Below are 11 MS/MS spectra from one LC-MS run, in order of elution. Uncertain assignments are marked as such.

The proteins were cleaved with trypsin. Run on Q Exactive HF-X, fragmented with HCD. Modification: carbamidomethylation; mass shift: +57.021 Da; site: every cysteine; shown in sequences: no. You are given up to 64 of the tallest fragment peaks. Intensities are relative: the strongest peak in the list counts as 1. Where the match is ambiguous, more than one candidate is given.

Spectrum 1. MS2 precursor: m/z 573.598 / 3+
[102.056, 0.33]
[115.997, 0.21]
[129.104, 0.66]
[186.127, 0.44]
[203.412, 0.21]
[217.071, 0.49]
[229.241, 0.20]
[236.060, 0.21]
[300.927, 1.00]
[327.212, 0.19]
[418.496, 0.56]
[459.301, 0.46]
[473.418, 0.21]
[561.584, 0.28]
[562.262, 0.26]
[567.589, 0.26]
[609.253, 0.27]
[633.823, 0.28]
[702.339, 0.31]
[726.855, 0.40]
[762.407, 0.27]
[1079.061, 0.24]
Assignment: no confident match
Observed mass: 1717.772 Da

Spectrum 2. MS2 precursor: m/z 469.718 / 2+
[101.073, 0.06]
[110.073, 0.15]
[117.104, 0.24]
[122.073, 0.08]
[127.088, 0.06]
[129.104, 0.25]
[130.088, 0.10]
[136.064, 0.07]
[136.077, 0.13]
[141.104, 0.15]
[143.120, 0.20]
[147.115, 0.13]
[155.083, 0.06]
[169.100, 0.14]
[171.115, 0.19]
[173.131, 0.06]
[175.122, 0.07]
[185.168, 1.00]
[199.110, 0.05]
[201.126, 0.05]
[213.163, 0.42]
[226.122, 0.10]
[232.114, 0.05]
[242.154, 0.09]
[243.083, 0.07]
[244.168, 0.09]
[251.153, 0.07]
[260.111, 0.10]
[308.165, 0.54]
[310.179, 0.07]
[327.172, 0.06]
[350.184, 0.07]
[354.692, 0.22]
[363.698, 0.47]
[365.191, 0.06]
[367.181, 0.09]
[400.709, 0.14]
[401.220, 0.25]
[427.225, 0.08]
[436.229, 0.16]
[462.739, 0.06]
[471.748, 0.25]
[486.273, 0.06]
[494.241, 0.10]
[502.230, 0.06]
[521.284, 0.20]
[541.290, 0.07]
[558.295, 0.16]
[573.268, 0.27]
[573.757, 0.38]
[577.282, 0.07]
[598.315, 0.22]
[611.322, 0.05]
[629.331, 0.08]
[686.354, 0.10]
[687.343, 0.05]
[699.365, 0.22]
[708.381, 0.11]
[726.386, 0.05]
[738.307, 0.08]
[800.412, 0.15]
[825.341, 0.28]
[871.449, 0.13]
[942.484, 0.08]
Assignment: ISEEDMSK
Confidence in the match: very likely, 90%
Observed mass: 937.421 Da
Peak labels: [(825.341, "y7"), (129.104, "y1-H2O"), (147.115, "y1"), (130.088, "y1-NH3"), (738.307, "y6"), (173.131, "a2"), (365.191, "y3"), (201.126, "b2")]

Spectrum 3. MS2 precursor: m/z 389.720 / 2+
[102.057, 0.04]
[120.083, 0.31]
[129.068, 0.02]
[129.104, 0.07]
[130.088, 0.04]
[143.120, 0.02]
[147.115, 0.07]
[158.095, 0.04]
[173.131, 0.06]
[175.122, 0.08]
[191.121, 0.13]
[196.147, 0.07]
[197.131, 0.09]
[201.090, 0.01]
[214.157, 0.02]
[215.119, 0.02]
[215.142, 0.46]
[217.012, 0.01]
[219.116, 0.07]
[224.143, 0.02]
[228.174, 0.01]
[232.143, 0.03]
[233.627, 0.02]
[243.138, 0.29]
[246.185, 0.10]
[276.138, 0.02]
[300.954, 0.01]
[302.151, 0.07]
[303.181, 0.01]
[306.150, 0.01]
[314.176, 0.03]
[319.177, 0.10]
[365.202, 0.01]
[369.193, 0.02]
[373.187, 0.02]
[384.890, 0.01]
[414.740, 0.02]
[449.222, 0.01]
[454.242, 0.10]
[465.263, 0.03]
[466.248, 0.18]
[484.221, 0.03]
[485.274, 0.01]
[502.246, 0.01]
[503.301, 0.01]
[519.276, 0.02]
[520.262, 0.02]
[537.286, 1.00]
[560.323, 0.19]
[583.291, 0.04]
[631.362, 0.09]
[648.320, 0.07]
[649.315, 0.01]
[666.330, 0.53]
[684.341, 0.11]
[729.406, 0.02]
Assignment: FAGISQR
Confidence in the match: near certain, 98%
Observed mass: 777.425 Da
Peak labels: [(120.083, "F immonium"), (560.323, "y5"), (191.121, "a2"), (631.362, "y6"), (175.122, "y1"), (219.116, "b2"), (158.095, "y1-NH3"), (373.187, "y3-NH3"), (276.138, "b3"), (303.181, "y2"), (503.301, "y4")]

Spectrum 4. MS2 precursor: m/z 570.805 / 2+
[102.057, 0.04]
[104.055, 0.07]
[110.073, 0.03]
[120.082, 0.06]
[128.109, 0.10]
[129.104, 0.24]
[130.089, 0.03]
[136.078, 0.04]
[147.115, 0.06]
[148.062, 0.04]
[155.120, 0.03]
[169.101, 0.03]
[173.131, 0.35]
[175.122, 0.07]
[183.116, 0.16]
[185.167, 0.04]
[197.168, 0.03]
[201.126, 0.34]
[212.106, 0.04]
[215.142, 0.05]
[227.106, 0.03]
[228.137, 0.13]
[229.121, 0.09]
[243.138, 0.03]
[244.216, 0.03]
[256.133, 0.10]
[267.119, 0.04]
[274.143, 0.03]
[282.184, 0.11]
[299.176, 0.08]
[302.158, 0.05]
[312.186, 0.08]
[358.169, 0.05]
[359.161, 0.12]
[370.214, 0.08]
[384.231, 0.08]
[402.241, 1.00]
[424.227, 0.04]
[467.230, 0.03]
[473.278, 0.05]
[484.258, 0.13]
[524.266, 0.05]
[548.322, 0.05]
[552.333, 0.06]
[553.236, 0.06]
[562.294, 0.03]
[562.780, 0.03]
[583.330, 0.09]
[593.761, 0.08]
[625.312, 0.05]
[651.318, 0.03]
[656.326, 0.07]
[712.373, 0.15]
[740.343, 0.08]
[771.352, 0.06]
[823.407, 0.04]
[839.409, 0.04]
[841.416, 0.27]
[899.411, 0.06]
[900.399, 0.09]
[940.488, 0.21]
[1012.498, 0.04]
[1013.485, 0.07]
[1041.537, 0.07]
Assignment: KLENNFYGR
Confidence in the match: very likely, 90%
Observed mass: 1139.595 Da
Peak labels: [(656.326, "y5"), (175.122, "y1"), (120.082, "F immonium"), (899.411, "y7"), (524.266, "y4-H2O"), (102.057, "E immonium"), (1012.498, "y8"), (136.078, "Y immonium"), (562.294, "precursor-NH3^2+"), (243.138, "b4^2+")]

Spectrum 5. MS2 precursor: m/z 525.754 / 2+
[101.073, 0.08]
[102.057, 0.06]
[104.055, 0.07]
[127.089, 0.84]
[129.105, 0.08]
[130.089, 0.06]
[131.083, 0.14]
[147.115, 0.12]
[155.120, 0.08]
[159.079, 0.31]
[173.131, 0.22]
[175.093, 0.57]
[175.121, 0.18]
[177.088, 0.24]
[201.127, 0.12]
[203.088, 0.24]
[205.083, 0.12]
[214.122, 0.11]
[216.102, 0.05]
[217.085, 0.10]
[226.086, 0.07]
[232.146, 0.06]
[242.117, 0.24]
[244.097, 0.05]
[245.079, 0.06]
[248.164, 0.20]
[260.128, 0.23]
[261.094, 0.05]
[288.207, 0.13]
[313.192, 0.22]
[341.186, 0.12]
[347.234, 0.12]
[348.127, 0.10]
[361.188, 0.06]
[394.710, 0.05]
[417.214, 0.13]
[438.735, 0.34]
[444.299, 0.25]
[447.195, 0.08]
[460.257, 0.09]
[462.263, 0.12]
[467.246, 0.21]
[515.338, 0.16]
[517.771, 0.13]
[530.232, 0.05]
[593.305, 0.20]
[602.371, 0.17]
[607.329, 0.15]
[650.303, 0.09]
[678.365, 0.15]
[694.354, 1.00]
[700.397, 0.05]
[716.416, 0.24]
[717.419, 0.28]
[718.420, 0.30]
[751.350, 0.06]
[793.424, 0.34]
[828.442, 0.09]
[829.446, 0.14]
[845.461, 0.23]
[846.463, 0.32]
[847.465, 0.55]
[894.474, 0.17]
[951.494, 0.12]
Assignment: DEQAFVEGR
Confidence in the match: very likely, 90%
Observed mass: 1049.493 Da
Peak labels: [(175.121, "y1"), (607.329, "y5"), (678.365, "y6"), (217.085, "a2"), (460.257, "y4"), (101.073, "Q immonium"), (245.079, "b2"), (102.057, "E immonium"), (232.146, "y2"), (361.188, "y3"), (394.710, "y7-H2O^2+")]
Probably co-isolated: AMENSAGVLR [z=2] - b2 203.088, y2 288.207, y4 444.299, y5 515.338, y6 602.371, y7 716.416, y8 845.461

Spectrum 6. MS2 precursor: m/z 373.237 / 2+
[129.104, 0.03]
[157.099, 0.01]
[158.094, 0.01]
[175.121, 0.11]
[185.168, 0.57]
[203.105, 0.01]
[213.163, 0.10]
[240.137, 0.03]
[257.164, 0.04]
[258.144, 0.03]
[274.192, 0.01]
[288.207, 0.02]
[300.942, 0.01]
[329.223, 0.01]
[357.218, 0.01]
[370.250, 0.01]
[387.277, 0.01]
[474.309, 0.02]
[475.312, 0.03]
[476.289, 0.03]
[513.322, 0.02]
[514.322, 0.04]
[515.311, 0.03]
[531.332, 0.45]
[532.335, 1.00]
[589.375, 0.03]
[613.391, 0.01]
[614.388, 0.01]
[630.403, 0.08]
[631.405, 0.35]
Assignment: GVITSIR
Confidence in the match: very likely, 90%
Observed mass: 744.459 Da
Peak labels: [(175.121, "y1"), (129.104, "a2"), (589.375, "y5"), (476.289, "y4"), (288.207, "y2"), (158.094, "y1-NH3"), (157.099, "b2")]
Probably co-isolated: IVGSLVR [z=2] - b2 213.163, y2 274.192, b4 357.218, y3 387.277, y4 474.309, y5 531.332, y6 630.403

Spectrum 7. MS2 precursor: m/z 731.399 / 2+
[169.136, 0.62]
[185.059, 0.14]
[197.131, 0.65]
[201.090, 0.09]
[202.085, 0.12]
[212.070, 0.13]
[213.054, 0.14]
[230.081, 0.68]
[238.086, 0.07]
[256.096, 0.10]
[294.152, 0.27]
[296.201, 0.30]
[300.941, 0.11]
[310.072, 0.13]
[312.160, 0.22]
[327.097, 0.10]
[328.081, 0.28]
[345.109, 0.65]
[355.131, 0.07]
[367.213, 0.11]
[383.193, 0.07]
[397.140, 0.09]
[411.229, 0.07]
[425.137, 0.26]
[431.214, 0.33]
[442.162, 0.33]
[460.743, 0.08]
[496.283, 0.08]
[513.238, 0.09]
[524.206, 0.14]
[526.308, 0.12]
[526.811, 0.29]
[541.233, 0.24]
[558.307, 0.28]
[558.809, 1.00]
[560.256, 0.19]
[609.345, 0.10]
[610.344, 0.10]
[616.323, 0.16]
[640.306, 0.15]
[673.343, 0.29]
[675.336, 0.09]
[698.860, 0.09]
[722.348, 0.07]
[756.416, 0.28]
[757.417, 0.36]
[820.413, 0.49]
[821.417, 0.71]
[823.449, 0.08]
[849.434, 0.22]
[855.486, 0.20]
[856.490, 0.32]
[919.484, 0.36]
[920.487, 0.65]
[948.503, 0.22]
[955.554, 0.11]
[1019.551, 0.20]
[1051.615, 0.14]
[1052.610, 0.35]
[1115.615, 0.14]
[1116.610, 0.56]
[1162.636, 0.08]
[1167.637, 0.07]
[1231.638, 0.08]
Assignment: EAVTLVNSVNPYR
Confidence in the match: very likely, 90%
Observed mass: 1460.783 Da
Peak labels: [(948.503, "y8"), (849.434, "y7"), (201.090, "b2"), (496.283, "b5-H2O"), (1162.636, "y10"), (383.193, "b4-H2O")]

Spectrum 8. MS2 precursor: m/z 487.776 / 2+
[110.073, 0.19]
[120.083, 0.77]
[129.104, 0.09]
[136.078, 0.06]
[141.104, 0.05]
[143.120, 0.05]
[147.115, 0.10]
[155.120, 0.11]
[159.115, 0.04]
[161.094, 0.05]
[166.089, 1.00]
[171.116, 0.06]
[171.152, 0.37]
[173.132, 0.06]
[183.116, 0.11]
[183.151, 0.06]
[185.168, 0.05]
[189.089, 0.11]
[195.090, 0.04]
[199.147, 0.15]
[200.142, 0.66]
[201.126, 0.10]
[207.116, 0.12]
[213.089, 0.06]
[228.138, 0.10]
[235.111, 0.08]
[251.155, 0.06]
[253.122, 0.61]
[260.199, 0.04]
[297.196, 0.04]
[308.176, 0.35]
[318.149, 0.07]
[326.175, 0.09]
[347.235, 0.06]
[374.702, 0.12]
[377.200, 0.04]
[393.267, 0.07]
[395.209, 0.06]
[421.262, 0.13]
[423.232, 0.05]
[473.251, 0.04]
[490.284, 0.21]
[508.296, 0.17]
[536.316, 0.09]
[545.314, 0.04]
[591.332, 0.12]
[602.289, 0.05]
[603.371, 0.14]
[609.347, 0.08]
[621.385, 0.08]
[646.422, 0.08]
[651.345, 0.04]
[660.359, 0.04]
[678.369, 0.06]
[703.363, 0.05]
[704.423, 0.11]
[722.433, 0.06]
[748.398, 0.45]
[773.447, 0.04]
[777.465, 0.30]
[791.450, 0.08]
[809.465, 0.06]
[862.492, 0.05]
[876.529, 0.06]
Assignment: not identified
Observed mass: 973.537 Da

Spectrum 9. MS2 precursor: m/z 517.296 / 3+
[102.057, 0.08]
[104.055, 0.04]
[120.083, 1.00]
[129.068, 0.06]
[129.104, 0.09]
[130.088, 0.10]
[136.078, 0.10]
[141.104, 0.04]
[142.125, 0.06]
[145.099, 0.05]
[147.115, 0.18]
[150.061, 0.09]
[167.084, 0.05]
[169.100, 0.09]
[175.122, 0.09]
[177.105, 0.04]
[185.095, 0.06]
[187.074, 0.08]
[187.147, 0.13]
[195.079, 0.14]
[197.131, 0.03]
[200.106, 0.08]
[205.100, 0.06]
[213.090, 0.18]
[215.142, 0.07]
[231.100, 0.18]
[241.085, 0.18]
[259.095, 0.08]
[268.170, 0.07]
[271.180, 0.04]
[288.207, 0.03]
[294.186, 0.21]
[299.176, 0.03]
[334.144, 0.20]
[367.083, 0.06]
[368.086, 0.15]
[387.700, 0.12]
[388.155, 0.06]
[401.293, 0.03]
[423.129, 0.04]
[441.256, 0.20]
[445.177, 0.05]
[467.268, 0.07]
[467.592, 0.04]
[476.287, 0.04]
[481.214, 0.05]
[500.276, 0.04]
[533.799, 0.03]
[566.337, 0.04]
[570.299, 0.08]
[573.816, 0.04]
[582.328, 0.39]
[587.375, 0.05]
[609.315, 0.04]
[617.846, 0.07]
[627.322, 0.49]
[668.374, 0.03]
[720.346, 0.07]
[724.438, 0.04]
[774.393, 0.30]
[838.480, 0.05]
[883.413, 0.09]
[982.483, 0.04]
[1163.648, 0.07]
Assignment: ITTAPDLNHWIIR
Confidence in the match: near certain, 99%
Observed mass: 1548.866 Da
Peak labels: [(582.328, "y9^2+"), (187.147, "a2"), (175.122, "y1"), (215.142, "b2"), (1163.648, "y9"), (617.846, "y10^2+"), (587.375, "y4"), (838.480, "y6"), (724.438, "y5"), (271.180, "y2-NH3"), (573.816, "y9-NH3^2+"), (476.287, "y7^2+"), (668.374, "y11^2+"), (197.131, "b2-H2O"), (401.293, "y3"), (288.207, "y2"), (533.799, "y8^2+")]
Probably co-isolated: EEFGEFFK [z=2] - y1 147.115, b2 259.095, y2 294.186, y3 441.256, y4 570.299, y5 627.322, y6 774.393

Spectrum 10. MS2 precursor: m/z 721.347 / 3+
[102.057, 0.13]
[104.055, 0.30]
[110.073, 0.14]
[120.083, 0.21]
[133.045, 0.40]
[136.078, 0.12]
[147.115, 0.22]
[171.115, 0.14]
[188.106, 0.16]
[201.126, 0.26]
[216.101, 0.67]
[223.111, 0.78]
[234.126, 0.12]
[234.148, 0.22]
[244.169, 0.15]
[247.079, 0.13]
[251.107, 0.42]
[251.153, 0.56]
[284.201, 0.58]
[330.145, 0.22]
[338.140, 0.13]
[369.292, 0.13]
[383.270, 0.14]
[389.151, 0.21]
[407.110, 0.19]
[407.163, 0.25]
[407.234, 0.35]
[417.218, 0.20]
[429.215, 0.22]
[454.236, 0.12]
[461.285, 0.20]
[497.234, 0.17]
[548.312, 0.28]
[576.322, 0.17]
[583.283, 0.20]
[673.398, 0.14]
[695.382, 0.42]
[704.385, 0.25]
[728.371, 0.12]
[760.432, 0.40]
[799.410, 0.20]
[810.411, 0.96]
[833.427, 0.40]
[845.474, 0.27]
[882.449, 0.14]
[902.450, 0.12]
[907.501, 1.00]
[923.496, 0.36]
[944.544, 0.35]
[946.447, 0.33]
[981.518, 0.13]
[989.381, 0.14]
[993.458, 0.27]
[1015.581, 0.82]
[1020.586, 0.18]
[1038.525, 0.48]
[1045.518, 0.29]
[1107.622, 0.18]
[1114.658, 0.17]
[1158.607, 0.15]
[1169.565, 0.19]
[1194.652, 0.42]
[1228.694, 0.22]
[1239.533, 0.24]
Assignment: LHPLDQECMDIDFSNLSK
Confidence in the match: near certain, 99%
Observed mass: 2161.019 Da
Peak labels: [(810.411, "y7"), (251.153, "b2"), (1038.525, "y9"), (695.382, "y6"), (133.045, "C(cam) immonium"), (833.427, "b7"), (923.496, "y8"), (104.055, "M immonium"), (548.312, "y5"), (993.458, "b8"), (704.385, "b6"), (1239.533, "b10"), (234.148, "y2"), (147.115, "y1"), (120.083, "F immonium"), (583.283, "int. PLDQE"), (417.218, "b7^2+"), (407.110, "int. CMD"), (1169.565, "y10"), (576.322, "b5"), (497.234, "b8^2+"), (110.073, "H immonium"), (102.057, "E immonium"), (454.236, "int. PLDQ")]
Probably co-isolated: IGLLVM(+15.99)AYGTPYK [z=2] - b2 171.115, b3 284.201, y3 407.234, y6 728.371, y7 799.410, y8 946.447, y9 1045.518, y10 1158.607

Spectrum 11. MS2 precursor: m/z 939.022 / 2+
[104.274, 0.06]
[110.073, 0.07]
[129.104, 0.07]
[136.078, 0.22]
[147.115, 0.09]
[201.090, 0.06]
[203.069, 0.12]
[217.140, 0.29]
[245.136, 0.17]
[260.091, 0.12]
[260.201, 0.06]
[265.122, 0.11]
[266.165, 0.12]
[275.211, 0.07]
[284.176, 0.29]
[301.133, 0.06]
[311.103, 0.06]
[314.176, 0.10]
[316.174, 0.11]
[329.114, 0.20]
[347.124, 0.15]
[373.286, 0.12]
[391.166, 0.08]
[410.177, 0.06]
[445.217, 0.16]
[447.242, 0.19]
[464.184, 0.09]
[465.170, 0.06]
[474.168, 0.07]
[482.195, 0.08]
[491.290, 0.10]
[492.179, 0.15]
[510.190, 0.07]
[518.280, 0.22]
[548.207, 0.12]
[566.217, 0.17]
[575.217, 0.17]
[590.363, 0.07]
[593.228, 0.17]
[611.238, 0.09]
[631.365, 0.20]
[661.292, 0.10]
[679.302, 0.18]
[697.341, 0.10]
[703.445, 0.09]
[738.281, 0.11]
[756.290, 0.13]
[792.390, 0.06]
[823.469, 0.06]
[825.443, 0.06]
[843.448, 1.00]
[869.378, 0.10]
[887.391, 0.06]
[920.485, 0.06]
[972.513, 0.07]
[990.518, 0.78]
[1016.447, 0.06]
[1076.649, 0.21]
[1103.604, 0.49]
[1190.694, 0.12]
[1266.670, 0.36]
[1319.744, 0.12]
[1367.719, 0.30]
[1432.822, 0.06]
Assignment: MIAELENPYILVTDKK
Confidence in the match: near certain, 99%
Observed mass: 1876.029 Da
Peak labels: [(217.140, "a2"), (136.078, "Y immonium"), (1076.649, "y9"), (245.136, "b2"), (445.217, "b4"), (1190.694, "y10"), (1319.744, "y11"), (316.174, "b3"), (491.290, "y4"), (147.115, "y1"), (703.445, "y6"), (590.363, "y5"), (129.104, "y1-H2O"), (275.211, "y2"), (1432.822, "y12")]
Probably co-isolated: SDGSYTYLFPDIAYHK [z=2] - b2 203.069, b3 260.091, y2 284.176, b4 347.124, y3 447.242, b5 510.190, y4 518.280, b6 611.238, y5 631.365, y7 843.448, b8 887.391, y8 990.518, y9 1103.604, y10 1266.670, y11 1367.719